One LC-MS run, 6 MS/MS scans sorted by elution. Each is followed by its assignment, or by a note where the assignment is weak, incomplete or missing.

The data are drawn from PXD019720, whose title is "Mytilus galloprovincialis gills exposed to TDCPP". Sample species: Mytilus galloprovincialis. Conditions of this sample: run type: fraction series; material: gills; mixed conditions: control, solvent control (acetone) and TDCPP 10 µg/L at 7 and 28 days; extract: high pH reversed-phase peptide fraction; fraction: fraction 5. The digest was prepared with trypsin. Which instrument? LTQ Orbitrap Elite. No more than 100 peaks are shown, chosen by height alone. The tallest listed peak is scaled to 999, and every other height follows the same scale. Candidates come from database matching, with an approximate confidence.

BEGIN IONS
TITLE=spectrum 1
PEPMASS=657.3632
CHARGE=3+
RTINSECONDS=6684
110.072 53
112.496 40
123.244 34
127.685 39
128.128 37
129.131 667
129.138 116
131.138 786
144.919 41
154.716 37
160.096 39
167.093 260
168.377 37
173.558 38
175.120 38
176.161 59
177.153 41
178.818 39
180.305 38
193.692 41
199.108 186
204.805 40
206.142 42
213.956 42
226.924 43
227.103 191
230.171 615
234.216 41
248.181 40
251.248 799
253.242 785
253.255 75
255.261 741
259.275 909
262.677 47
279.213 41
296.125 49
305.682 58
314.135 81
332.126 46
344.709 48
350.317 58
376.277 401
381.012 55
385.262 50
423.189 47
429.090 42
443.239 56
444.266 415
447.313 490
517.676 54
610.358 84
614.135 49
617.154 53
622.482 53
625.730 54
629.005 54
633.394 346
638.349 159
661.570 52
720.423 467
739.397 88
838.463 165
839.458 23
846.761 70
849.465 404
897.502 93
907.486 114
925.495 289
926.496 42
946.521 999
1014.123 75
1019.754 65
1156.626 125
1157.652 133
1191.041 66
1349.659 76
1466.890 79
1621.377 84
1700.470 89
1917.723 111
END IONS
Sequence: (+229.16)-VDH(+57.02)TVSVPESWAK(+229.16) [moderate, 75%]
Labelled peaks:
376.277	y1
447.313	y2
633.394	y3
720.423	y4
849.465	y5
946.521	y6
444.266	b2
638.349	b3
739.397	b4
838.463	b5
925.495	b6
907.486	b6-H2O
897.502	a6
296.125	int(PES-H2O)
314.135	int(PES)
110.072	imm H
230.171	intact tag
128.128	reporter ion
129.131	reporter ion
129.138	reporter ion
131.138	reporter ion
926.496	b6+i

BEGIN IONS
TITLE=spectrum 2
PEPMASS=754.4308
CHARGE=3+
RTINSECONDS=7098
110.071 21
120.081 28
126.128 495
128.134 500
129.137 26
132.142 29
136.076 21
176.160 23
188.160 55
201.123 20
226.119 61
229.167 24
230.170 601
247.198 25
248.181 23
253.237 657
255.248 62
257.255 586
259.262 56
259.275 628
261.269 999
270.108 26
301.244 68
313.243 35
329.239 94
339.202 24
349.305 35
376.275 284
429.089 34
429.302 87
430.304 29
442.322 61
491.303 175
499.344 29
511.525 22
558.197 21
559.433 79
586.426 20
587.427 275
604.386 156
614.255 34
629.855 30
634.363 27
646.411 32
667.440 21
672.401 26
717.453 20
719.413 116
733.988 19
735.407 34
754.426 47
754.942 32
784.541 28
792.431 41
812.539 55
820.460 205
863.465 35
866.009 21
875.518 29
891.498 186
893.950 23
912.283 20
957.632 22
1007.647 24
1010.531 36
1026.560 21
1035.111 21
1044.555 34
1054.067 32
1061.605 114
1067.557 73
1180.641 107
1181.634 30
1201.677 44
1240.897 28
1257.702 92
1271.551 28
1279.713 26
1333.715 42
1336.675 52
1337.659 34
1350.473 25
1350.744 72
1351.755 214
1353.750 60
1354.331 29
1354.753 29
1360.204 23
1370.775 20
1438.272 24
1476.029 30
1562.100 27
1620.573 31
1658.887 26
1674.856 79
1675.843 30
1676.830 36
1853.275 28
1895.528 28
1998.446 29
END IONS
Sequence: (+229.16)-K(+229.16)PQLC(+57.02)N(+0.98)GLATDIDK(+229.16) [very strong, 99%]
Formula: C90[13C]12H172N21[15N]3O30S
Error: +0.0 ppm
Protein: Link domain-containing protein (MGAL_10B058414, A0A8B6BRW7)
Protein positions: 712-725
Organism: Mytilus galloprovincialis
Labelled peaks:
376.275	y1
491.303	y2
604.386	y3
719.413	y4
820.460	y5
891.498	y6
1061.605	y8
1674.856	y13
587.427	b1
812.539	b3
1257.702	b7
1370.775	b8
1353.750	b8-NH3
559.433	a1
784.541	a3
754.426	precursor^3
339.202	int(PQL)
230.170	intact tag
126.128	reporter ion
128.134	reporter ion
129.137	reporter ion
1354.753	b8-NH3+i

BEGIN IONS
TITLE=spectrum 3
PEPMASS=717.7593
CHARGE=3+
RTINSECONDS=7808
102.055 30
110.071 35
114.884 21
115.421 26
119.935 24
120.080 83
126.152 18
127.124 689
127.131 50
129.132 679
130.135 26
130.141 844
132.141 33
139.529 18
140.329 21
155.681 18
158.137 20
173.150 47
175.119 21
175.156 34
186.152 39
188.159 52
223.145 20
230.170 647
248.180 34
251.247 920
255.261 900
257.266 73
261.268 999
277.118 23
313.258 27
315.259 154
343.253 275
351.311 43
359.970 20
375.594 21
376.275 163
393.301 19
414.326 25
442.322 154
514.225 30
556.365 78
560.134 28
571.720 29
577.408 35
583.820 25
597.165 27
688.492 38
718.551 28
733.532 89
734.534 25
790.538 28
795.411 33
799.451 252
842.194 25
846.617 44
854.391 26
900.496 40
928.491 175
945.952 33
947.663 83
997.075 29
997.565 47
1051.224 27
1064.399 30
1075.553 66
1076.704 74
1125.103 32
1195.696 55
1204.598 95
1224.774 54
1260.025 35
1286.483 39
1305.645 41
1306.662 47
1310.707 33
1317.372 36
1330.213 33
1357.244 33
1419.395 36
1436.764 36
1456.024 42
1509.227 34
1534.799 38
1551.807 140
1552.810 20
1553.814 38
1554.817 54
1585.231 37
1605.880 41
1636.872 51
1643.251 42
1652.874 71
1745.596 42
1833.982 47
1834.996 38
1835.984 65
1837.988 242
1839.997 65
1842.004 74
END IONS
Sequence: (+229.16)-LVNQDEFETLK(+229.16)K(+229.16) [moderate, 75%]
Labelled peaks:
376.275	y1
733.532	y2
846.617	y3
947.663	y4
1076.704	y5
343.253	b1
442.322	b2
556.365	b3
799.451	b5
928.491	b6
1075.553	b7
1204.598	b8
1305.645	b9
315.259	a1
414.326	a2
900.496	a6
102.055	imm E
120.080	imm F
230.170	intact tag
127.124	reporter ion
127.131	reporter ion
129.132	reporter ion
130.135	reporter ion
130.141	reporter ion
734.534	y2+i

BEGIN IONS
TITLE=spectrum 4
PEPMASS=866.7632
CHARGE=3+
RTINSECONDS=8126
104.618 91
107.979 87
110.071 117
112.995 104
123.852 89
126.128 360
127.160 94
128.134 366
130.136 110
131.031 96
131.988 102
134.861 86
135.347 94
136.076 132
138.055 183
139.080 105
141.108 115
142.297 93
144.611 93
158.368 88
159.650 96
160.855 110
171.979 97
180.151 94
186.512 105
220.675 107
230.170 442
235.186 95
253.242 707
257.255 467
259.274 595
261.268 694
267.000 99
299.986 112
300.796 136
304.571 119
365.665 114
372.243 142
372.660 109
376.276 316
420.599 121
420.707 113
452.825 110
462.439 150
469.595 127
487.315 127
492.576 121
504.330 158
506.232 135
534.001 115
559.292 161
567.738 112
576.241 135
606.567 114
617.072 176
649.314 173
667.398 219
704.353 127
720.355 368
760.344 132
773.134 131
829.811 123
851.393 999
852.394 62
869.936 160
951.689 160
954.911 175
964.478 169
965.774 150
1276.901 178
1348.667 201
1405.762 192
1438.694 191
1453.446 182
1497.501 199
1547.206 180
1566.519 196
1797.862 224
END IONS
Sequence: (+229.16)-TAC(+57.02)SAMITQGAN(+0.98)GQFYYQK(+229.16) [moderate, 75%]
Labelled peaks:
376.276	y1
504.330	y2
667.398	y3
1348.667	y9
649.314	b4
720.355	b5
851.393	b6
964.478	b7
487.315	y2-NH3
136.076	imm Y
230.170	intact tag
126.128	reporter ion
128.134	reporter ion
130.136	reporter ion
852.394	b6+i

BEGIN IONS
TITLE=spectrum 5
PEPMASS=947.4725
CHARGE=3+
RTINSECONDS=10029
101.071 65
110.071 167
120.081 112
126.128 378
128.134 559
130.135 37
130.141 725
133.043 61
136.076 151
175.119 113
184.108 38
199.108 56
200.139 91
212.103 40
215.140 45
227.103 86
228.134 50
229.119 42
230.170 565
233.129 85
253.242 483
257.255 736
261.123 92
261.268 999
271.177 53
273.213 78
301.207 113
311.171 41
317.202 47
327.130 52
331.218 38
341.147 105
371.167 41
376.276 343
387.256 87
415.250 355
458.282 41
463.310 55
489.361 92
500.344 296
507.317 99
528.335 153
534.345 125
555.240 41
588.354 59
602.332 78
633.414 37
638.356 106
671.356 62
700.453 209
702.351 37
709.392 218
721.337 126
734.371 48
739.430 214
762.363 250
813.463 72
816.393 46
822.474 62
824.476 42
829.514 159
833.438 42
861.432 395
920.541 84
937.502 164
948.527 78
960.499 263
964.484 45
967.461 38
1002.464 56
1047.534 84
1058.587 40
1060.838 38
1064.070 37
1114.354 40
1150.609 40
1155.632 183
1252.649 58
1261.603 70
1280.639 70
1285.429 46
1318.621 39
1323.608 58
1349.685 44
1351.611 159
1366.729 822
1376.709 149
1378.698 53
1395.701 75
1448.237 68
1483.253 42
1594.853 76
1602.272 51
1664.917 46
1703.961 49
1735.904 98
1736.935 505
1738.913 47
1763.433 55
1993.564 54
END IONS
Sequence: (+229.16)-SPSTC(+57.02)VVSSGC(+57.02)LPENVDLAMMK(+229.16) [very strong, 99%]
Formula: C113[13C]8H204N28[15N]2O39S4
Error: -1.3 ppm
Protein: Uncharacterized protein (MGAL_10B057428, A0A8B6DPA5)
Protein positions: 54-75
Organism: Mytilus galloprovincialis
Cleavage: one end was not made by the enzyme
Labelled peaks:
376.276	y1
507.317	y2
638.356	y3
709.392	y4
822.474	y5
937.502	y6
1150.609	y8
1376.709	y10
317.202	b1
602.332	b4
762.363	b5
861.432	b6
960.499	b7
1047.534	b8
1351.611	b11
311.171	y3-NH3^2
734.371	a5
833.438	a6
133.043	imm C(cam)
230.170	intact tag
126.128	reporter ion
128.134	reporter ion
130.135	reporter ion
130.141	reporter ion

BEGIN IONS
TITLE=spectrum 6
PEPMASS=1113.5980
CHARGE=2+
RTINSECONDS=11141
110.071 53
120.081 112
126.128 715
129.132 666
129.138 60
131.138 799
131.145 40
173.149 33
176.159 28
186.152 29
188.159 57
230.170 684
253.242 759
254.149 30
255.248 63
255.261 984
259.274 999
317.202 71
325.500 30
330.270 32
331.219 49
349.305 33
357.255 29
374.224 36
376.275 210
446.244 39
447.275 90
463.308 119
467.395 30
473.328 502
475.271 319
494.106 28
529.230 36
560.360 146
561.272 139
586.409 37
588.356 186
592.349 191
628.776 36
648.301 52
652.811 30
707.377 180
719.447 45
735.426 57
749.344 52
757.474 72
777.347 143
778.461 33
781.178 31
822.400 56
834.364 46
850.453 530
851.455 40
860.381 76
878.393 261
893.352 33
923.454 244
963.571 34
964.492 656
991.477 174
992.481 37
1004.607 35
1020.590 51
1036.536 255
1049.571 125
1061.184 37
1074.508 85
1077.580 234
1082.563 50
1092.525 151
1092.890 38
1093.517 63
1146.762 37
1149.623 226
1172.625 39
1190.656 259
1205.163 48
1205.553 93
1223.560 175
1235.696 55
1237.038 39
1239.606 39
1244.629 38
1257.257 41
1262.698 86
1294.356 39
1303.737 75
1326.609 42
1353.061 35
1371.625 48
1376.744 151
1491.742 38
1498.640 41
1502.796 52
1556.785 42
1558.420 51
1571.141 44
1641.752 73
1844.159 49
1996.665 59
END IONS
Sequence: (+229.16)-TDDSETITMFVGNLPK(+229.16) [strong, 90%]
Formula: C92[13C]8H162N20[15N]2O32S
Error: +7.1 ppm
Protein: Nucleolin (MGAL_10B047439, A0A8B6EPX2)
Protein positions: 224-239
Organism: Mytilus galloprovincialis
Labelled peaks:
376.275	y1
473.328	y2
586.409	y3
757.474	y5
1235.696	y9
331.219	b1
446.244	b2
561.272	b3
648.301	b4
777.347	b5
878.393	b6
991.477	b7
1092.525	b8
1223.560	b9
860.381	b6-H2O
1074.508	b8-H2O
1205.553	b9-H2O
120.081	imm F
230.170	intact tag
126.128	reporter ion
129.132	reporter ion
129.138	reporter ion
131.138	reporter ion
131.145	reporter ion
992.481	b7+i